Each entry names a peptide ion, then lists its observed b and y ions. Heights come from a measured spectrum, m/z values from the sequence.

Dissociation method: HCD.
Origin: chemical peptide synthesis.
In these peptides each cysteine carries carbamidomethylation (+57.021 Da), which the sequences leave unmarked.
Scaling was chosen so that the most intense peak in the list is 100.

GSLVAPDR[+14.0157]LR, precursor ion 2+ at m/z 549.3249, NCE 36
[
1) 145.061[10] = b2
2) 175.119[68] = y1
3) 258.145[100] = b3
4) 288.203[12] = y2
5) 335.703[37] = y5(2+)
6) 357.213[39] = b4
7) 371.222[52] = y6(2+)
8) 420.756[33] = y7(2+)
9) 428.250[13] = b5
10) 458.320[45] = y3
11) 477.298[32] = y8(2+)
12) 520.814[11] = y9(2+)
13) 525.303[2] = b6
14) 573.347[3] = y4
15) 670.399[40] = y5
16) 741.437[39] = y6
17) 810.447[17] = b8
18) 840.505[17] = y7
19) 923.531[14] = b9
]

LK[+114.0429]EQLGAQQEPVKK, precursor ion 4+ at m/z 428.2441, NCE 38
[
1) 147.113[31] = y1
2) 236.168[5] = y4(2+)
3) 243.140[11] = b3(2+)
4) 275.208[62] = y2
5) 356.229[20] = b2
6) 374.276[10] = y3
7) 428.748[6] = y7(2+)
8) 464.267[10] = y8(2+)
9) 471.329[100] = y4
10) 485.272[16] = b3
11) 492.777[17] = y9(2+)
12) 600.372[18] = y5
13) 613.330[26] = b4
14) 728.430[30] = y6
15) 856.489[10] = y7
16) 984.547[8] = y9
]

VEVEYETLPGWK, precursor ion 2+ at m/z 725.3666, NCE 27
[
1) 147.113[3] = y1
2) 229.118[100] = b2
3) 328.187[20] = b3
4) 333.192[3] = y2
5) 390.214[4] = y3
6) 457.229[11] = b4
7) 487.266[72] = y4
8) 497.256[4] = y8(2+)
9) 600.350[9] = y5
10) 611.311[4] = y10(2+)
11) 620.293[3] = b5
12) 701.398[21] = y6
13) 749.335[2] = b6
14) 830.441[29] = y7
15) 850.383[1] = b7
16) 993.504[53] = y8
17) 1122.547[39] = y9
18) 1221.615[36] = y10
19) 1350.658[3] = y11
]

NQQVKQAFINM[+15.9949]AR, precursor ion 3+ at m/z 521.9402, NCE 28
[
1) 175.119[4] = y1
2) 243.109[27] = b2
3) 246.156[7] = y2
4) 254.121[6] = y4(2+)
5) 310.663[11] = y5(2+)
6) 363.698[6] = b6(2+)
7) 371.167[15] = b3
8) 384.197[9] = y6(2+)
9) 393.191[9] = y3
10) 399.217[12] = b7(2+)
11) 470.236[20] = b4
12) 472.751[5] = b8(2+)
13) 483.745[2] = y8(2+)
14) 507.234[100] = y4
15) 529.293[2] = b9(2+)
16) 547.792[20] = y9(2+)
17) 597.327[20] = y10(2+)
18) 598.331[9] = b5
19) 620.318[78] = y5
20) 661.356[34] = y11(2+)
21) 725.385[2] = y12(2+)
22) 726.389[6] = b6
23) 767.387[33] = y6
24) 797.426[20] = b7
25) 838.424[21] = y7
26) 944.495[13] = b8
27) 966.483[8] = y8
28) 1094.578[3] = y9
]

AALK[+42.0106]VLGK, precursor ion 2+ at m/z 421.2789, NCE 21
[
1) 143.081[38] = b2
2) 147.113[7] = y1
3) 204.134[29] = y2
4) 256.166[9] = b3
5) 317.218[14] = y3
6) 350.242[99] = y6(2+)
7) 385.760[32] = y7(2+)
8) 416.287[23] = y4
9) 426.271[11] = b4
10) 525.340[12] = b5
11) 586.392[57] = y5
12) 638.424[12] = b6
13) 695.445[3] = b7
14) 699.476[100] = y6
15) 770.513[15] = y7
]

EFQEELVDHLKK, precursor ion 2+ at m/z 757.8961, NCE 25
[
1) 147.113[40] = y1
2) 275.208[35] = y2
3) 277.118[15] = b2
4) 388.292[18] = y3
5) 405.177[30] = b3
6) 491.290[2] = y8(2+)
7) 525.351[100] = y4
8) 534.219[20] = b4
9) 555.811[6] = y9(2+)
10) 619.841[69] = y10(2+)
11) 640.378[65] = y5
12) 663.262[24] = b5
13) 684.843[19] = b11(2+)
14) 693.375[40] = y11(2+)
15) 739.446[62] = y6
16) 776.346[32] = b6
17) 852.530[63] = y7
18) 875.415[17] = b7
19) 981.573[55] = y8
20) 990.441[22] = b8
21) 1110.615[70] = y9
22) 1127.500[13] = b9
23) 1238.674[21] = y10
24) 1240.584[24] = b10
25) 1368.679[25] = b11
]

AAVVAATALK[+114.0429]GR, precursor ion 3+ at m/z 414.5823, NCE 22
[
1) 143.081[82] = b2
2) 175.119[3] = y1
3) 232.140[53] = y2
4) 237.643[5] = y3(2+)
5) 242.150[68] = b3
6) 294.185[22] = y4(2+)
7) 329.703[20] = y5(2+)
8) 341.218[26] = b4
9) 380.227[37] = y6(2+)
10) 412.255[12] = b5
11) 415.746[34] = y7(2+)
12) 451.264[87] = y8(2+)
13) 474.278[92] = y3
14) 483.293[10] = b6
15) 500.799[87] = y9(2+)
16) 550.333[59] = y10(2+)
17) 584.340[8] = b7
18) 585.851[10] = y11(2+)
19) 587.362[100] = y4
20) 655.377[6] = b8
21) 658.399[81] = y5
22) 759.447[77] = y6
23) 768.461[2] = b9
24) 830.484[59] = y7
25) 901.521[78] = y8
26) 1000.590[4] = y9
]

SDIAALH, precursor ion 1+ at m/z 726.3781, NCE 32
[
1) 156.077[100] = y1
2) 203.066[3] = b2
3) 269.161[47] = y2
4) 316.150[29] = b3
5) 340.198[22] = y3
6) 387.187[45] = b4
7) 411.235[13] = y4
8) 458.225[70] = b5
9) 524.319[11] = y5
10) 571.309[9] = b6
]

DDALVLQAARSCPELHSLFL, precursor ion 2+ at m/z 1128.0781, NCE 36
[
1) 231.061[18] = b2
2) 279.170[8] = y2
3) 302.098[100] = b3
4) 415.182[68] = b4
5) 514.251[34] = b5
6) 527.288[2] = b10(2+)
7) 616.345[16] = y5
8) 627.335[8] = b6
9) 729.429[3] = y6
10) 755.393[3] = b7
11) 763.867[4] = b14(2+)
12) 826.430[4] = b8
13) 858.472[2] = y7
14) 871.456[2] = y15(2+)
15) 888.939[21] = b16(2+)
16) 897.468[2] = b9
17) 932.455[26] = b17(2+)
18) 955.525[3] = y8
19) 988.997[5] = b18(2+)
20) 1013.051[1] = y18(2+)
21) 1053.569[8] = b10
22) 1062.531[6] = b19(2+)
23) 1070.565[2] = y19(2+)
24) 1140.601[4] = b11
25) 1300.631[12] = b12
26) 1358.688[2] = y11
27) 1500.763[2] = y13
28) 1526.727[6] = b14
29) 1639.811[2] = b15
]